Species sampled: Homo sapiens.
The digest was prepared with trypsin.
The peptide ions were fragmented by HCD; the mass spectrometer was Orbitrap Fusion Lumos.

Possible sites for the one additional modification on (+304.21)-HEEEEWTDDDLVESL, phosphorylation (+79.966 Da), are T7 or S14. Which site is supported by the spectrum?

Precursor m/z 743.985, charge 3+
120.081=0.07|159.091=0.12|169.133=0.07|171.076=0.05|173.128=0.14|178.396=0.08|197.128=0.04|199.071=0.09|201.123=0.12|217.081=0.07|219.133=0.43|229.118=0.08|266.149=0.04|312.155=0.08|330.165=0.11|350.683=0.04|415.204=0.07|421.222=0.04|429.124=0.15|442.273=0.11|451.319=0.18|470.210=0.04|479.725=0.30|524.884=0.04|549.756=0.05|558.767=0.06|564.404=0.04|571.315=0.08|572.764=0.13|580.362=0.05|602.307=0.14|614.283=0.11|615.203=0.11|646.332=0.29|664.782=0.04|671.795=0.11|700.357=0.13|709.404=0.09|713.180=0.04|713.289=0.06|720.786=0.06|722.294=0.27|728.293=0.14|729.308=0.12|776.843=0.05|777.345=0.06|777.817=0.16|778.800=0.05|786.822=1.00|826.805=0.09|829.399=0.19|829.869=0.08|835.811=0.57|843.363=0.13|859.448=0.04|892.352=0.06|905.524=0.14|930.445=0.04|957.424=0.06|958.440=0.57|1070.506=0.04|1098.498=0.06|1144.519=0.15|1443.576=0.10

Assigned site T7: (+304.21)-HEEEEWT(+79.97)DDDLVESL. There is a fit between y2 at 219.133, b8++ at 720.786 and b10++ at 835.811 and T7, and none between y2 at 219.133, b8++ at 720.786 and b10++ at 835.811 and S14.

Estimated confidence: 99%
Assigned peaks:
- 159.091: immonium W
- 199.071: int(ES-H2O)
- 201.123: y2-H2O
- 217.081: int(ES)
- 219.133: y2
- 229.118: int(DL)
- 330.165: y3-H2O
- 350.683: b3++
- 415.204: b4++
- 442.273: b1
- 479.725: b5++
- 571.315: b2
- 572.764: b6++
- 614.283: b7-H3PO4++
- 671.795: b8-H3PO4++
- 700.357: b3
- 720.786: b8++
- 729.308: b9-H3PO4++
- 786.822: b10-H3PO4++
- 826.805: b10-H2O++
- 829.399: b4
- 835.811: b10++
- 843.363: b11-H3PO4++
- 892.352: b11++
- 930.445: a5
- 957.424: b13-H3PO4++
- 958.440: b5
- 1144.519: b6